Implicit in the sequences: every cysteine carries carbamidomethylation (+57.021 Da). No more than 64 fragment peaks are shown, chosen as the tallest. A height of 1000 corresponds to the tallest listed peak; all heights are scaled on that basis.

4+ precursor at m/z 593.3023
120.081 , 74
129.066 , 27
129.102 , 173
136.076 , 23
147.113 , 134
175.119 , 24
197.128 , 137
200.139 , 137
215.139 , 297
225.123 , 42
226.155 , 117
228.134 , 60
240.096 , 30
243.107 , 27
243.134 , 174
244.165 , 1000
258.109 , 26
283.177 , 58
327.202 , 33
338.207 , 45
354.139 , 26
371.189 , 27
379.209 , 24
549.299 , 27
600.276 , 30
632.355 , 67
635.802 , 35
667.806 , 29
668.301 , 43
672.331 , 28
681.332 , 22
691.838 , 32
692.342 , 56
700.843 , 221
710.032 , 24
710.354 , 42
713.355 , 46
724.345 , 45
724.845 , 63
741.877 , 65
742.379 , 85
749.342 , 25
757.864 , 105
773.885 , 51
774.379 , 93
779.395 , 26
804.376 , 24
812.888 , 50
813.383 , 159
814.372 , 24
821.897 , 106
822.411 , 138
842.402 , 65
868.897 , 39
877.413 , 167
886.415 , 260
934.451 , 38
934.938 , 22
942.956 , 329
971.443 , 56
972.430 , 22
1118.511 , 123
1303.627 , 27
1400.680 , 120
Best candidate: ELLEQNPGKFEELERAAGDPK, good, 90%
PTMs: none | Chemical formula: C103H164N28O36 | Theoretical neutral mass: 2369.1863 Da | Error: -2.6 ppm | Explained intensity: 44% | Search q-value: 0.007 | Protein's organism: Mus musculus | Neutral mass: 2369.180 Da
Annotation: y1 (147.113), y2 (244.165), y12++ (681.332), y14++ (773.885), y15++ (822.411), y18+++ (672.331), y19+++ (710.032), b2 (243.134), y1-H2O (129.102), y2-H2O (226.155), y17-H2O++ (934.451), b2-H2O (225.123), b3-H2O (338.207), a2 (215.139), internal PGK (283.177), internal LEQ (371.189), F immonium (120.081), y14++ 13C (774.379)

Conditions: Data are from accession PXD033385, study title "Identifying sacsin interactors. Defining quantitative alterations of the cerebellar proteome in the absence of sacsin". The study's record names Homo sapiens and Mus musculus. Recorded for this sample: strain: C57BL/6; material: cerebellum; genotype: wild type; extract: whole tissue lysate (8 M urea); method: Orbitrap Exploris 480. Protein digestion was performed with trypsin. Fragmentation by HCD.